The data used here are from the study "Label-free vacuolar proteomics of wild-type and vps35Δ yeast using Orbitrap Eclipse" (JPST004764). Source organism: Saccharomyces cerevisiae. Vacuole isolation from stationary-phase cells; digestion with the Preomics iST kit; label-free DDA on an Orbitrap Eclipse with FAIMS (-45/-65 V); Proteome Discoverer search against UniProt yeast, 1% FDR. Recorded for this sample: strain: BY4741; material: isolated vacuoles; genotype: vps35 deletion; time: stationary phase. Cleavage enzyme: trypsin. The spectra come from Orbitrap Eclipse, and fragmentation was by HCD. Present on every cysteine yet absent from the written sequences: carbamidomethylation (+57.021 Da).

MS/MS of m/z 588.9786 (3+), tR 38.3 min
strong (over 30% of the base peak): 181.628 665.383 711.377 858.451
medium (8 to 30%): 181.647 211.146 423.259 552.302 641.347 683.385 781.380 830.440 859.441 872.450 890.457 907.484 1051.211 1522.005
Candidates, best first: {"VTRPEGAFNQLEYLK": "90%"}
Chemical formula: C80H125N21O24; Calculated mass: 1763.9206 Da; Precursor mass error: -3.8 ppm; Intensity explained: 57%; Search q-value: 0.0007; Protein match: Phospholipid-transporting ATPase NEO1 (NEO1, P40527); Neutral mass: 1763.914 Da; Order taken from the database: V1-A7, N9-Q10, Y13-K15
Matched peaks:
m/z 711.377: b7
m/z 665.383: y5
m/z 858.451: b8
m/z 552.302: y4
m/z 683.385: a7
m/z 907.484: y7
m/z 890.457: y7-17
m/z 423.259: y3